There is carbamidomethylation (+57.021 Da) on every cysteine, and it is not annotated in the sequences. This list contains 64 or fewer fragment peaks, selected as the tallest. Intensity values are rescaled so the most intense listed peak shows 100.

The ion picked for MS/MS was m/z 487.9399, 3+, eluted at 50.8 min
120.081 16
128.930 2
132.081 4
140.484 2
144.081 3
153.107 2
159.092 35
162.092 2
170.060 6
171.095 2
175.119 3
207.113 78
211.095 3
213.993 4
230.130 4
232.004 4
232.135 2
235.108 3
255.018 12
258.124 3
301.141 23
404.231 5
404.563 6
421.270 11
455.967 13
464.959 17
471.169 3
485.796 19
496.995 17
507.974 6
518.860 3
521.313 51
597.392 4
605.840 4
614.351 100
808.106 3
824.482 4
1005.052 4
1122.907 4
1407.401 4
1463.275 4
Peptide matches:
1. SFWAELNVARLR [probable, 90%]
Theoretical neutral mass: 1460.7888 Da; Precursor mass error: +6.2 ppm; Explained intensity: 66%; Protein's organism: Homo sapiens; Order taken from the database: S1-F2, L6-L11
Assigned peaks: [(120.081, "imm. F"), (159.092, "imm. W"), (175.119, "y_1"), (207.113, "a_2"), (230.130, "internal-WA-CO"), (235.108, "b_2"), (258.124, "internal-WA"), (421.270, "y_7++"), (485.796, "y_8++"), (521.313, "y_9++"), (605.840, "y_10-NH3++"), (614.351, "y_10++")]

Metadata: The sample was prepared from Homo sapiens. Cleaved with trypsin. Fragment ions were generated by HCD.